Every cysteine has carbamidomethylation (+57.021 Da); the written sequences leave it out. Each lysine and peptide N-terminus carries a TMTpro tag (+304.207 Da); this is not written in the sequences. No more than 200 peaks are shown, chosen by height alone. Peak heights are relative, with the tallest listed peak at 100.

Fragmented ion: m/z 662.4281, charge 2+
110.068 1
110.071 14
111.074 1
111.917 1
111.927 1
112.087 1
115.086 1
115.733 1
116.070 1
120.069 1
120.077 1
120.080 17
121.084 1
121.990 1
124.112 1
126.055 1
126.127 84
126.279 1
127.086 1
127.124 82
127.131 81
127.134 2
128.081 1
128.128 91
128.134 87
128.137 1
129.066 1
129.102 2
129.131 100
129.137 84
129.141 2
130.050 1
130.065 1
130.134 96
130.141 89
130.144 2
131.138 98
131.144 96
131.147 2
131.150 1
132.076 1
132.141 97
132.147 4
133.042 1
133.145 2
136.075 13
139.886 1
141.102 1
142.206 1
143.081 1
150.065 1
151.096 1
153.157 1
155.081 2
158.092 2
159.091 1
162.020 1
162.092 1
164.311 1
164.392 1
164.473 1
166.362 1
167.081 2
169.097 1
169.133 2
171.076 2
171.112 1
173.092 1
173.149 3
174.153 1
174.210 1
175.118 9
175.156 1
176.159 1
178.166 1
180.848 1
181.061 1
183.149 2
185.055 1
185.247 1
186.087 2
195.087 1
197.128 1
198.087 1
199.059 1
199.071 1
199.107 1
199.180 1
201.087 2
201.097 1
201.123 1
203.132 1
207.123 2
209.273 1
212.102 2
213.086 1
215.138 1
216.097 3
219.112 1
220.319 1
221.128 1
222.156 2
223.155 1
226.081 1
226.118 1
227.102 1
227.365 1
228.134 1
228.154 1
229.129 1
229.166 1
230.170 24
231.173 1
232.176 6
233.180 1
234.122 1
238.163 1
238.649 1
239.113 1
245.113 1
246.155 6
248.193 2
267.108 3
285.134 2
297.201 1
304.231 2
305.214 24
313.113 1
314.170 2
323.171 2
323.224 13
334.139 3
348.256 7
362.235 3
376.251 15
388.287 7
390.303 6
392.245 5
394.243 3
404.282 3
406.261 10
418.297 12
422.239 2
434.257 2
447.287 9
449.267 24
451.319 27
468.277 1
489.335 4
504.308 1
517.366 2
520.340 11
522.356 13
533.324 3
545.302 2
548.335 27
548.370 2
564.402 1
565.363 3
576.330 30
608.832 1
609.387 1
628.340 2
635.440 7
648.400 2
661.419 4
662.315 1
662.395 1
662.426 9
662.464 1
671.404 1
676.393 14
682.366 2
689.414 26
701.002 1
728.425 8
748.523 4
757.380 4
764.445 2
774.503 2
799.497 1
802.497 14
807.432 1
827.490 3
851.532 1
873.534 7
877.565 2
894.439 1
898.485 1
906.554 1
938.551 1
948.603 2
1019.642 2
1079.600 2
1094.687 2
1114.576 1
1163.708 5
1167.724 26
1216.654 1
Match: AAELLAK [0.98]
Formula: C48[13C]14H108N10[15N]4O16
Monoisotopic mass: 1322.8419 Da
Error: -0.2 ppm
Intensity explained: 77%
Fragment matches:
ion	m/z
reporter	126.127
reporter	127.124
reporter	127.131
reporter	127.134
reporter	128.128
reporter	128.134
reporter	128.137
reporter	129.131
reporter	129.137
reporter	129.141
reporter	130.134
reporter	130.141
reporter	130.144
reporter	131.138
reporter	131.144
reporter	131.147
reporter	131.150
reporter	132.141
reporter	132.147
reporter	133.145
tag ion	305.214
AEL internal	314.170
a1	348.256
b1	376.251
b2	447.287
y1	451.319
y2	522.356
a3	548.335
b3	576.330
y3	635.440
a4	661.419
parent 2+	662.426
b4-H2O	671.404
b4	689.414
y4	748.523
a5	774.503
b5	802.497
b6	873.534
y5	877.565
y6	948.603

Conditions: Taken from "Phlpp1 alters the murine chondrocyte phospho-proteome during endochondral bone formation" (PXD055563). Sample source (organism): Mus musculus. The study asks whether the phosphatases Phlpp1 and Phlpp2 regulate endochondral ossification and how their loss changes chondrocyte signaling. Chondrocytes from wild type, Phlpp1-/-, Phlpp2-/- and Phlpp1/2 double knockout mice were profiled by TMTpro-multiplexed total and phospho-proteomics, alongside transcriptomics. Experimental condition: material: chondrocytes; extract: total protein (unenriched); fraction: 11. The proteins were cleaved with trypsin. Instrument | Orbitrap Fusion Lumos.